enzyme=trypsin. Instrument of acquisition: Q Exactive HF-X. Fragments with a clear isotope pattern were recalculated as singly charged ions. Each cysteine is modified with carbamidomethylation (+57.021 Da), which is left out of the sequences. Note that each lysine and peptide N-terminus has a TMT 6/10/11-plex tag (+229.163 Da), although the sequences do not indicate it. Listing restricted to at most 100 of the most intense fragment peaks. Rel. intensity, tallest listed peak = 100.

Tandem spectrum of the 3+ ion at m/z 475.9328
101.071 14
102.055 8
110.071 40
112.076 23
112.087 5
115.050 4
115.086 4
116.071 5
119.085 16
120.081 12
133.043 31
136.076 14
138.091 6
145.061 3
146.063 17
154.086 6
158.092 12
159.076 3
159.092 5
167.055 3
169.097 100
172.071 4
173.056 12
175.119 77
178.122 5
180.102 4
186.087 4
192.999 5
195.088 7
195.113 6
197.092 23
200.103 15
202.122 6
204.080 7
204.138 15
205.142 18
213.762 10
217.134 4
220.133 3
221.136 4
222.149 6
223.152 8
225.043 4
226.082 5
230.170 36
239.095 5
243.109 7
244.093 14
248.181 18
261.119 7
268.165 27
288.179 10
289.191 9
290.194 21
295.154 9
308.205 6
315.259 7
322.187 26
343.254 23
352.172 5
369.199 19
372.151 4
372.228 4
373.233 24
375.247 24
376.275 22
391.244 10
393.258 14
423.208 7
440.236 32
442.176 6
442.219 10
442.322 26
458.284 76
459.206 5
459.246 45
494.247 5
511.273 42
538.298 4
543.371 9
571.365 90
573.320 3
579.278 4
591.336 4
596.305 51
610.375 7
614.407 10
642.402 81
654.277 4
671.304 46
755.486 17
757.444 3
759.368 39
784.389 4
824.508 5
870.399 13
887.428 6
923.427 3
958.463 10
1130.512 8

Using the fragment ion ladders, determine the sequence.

The uncharged mass of the precursor at m/z 475.9328 (3+) is 1424.777 Da.

y ions: C-terminus first, starting mass water plus a proton (19.018):
y1 175.119: +156.101 = R
y3 369.199: +194.080 = a gap that may be G + H (this step gives no order)
y4 440.236: +71.037 = A
y5 511.273: +71.037 = A
y6 671.304: +160.031 = C(+57.02)
y7 784.389: +113.085 = L/I
From the last y ion to the intact peptide (MH+): 641.39 = an unread stretch

From the N-terminus, the b series, with one proton (1.007) as its origin:
b1 343.254: +342.247 = L/I with the terminal +229.16
b2 442.322: +99.068 = V
b3 571.365: +129.043 = E
b4 642.402: +71.037 = A
b5 755.486: +113.084 = L/I

Putting the steps together: LVEALCAA<194.080>R. This is not a full sequence. Read L as L or I.

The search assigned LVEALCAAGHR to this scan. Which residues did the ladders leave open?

194.080 Da is GH, whose residues add up to 194.080.
Total: 1424.776 Da calculated, 1424.777 Da from the precursor.

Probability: 0.99
Peaks accounted for: immonium E = 102.055 | immonium H = 110.071 | immonium R-NH3 = 112.087 | immonium C(cam) = 133.043 | y1-NH3 = 158.092 | y1 = 175.119 | internal AAG = 200.103 | intact tag = 230.170 | y2-NH3 = 295.154 | a1 = 315.259 | b1 = 343.254 | y3-NH3 = 352.172 | y3 = 369.199 | y4-NH3 = 423.208 | y4 = 440.236 | b2 = 442.322 | y5-NH3 = 494.247 | y5 = 511.273 | a3 = 543.371 | b3 = 571.365 | a4 = 614.407 | b4 = 642.402 | y6-NH3 = 654.277 | y6 = 671.304 | b5 = 755.486 | y7 = 784.389